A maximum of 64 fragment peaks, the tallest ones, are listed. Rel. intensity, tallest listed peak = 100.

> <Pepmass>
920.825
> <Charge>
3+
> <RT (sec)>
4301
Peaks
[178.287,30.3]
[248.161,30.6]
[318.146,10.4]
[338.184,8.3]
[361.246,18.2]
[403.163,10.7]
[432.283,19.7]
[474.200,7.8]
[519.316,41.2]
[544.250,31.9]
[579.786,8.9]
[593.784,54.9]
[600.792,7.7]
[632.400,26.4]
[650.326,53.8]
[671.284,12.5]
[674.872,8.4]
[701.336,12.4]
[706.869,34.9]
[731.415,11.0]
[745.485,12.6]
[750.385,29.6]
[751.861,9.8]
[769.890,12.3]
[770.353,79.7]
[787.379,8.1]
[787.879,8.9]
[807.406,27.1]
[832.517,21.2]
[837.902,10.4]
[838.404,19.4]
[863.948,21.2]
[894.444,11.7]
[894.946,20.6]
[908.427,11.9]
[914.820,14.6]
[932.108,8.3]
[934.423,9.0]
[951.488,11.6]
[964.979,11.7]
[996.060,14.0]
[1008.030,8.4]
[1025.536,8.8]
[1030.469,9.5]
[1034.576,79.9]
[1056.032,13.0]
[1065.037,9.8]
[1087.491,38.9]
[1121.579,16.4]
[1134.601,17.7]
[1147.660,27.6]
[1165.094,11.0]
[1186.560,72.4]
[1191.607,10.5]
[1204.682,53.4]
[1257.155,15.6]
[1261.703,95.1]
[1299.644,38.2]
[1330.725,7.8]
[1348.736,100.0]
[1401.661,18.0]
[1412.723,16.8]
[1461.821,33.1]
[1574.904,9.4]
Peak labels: y(2) 248.16 | y(3) 361.25 | y(4) 432.28 | y(5) 519.32 | y(6) 632.40 | y(7) 745.49 | y(8) 832.52 | y(10) 1034.58 | y(11) 1147.66 | y(12) 1204.68 | y(13) 1261.70 | y(14) 1348.74 | y(14)++ 674.87 | y(15) 1461.82 | y(15)++ 731.42 | y(16) 1574.90 | y(20)++ 996.06 | b(3) 338.18 | b(6) 671.28 | b(7) 770.35 | b(9) 1030.47 | b(10) 1087.49 | b(10)++ 544.25 | b(11) 1186.56 | b(11)++ 593.78 | b(12) 1299.64 | b(12)++ 650.33 | b(13) 1412.72 | b(13)++ 706.87 | b(14)++ 750.39 | b(16)++ 807.41 | b(17)++ 863.95 | b(19)++ 964.98 | b(21)++ 1065.04 | b(22)++ 1121.58 | b(23)++ 1165.09 | b(25)++ 1257.16 | y(14)-H2O 1330.73 | b(15)-H2O++ 769.89 | b(21)-H2O++ 1056.03 | b(24)-H2O++ 1191.61 | prec-H2O+++ 914.82 | int. PYG 318.15
Top candidate: SHLMSDVPYGVLLSGGLDSSIISAITK
Reliability: secure
Modifications: none | Calculated monoisotopic mass: 2759.4415 Da | Share of listed intensity explained: 83% | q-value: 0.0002 | From protein: Asparagine synthetase B [glutamine-hydrolyzing] (asnB, P22106) | Position in protein: 222-248 | Residues whose order the peaks leave open: S1-L3, M4-D6, P8-Y9, D18-S19, T26-K27

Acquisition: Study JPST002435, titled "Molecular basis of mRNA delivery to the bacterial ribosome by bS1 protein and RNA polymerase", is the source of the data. In terms of species, the sample is from Escherichia coli. Conditions of this sample: fraction: peptide SEC fraction 6. Enzyme used for proteolysis: trypsin. Fragmentation by HCD; spectra measured on Orbitrap Fusion Lumos.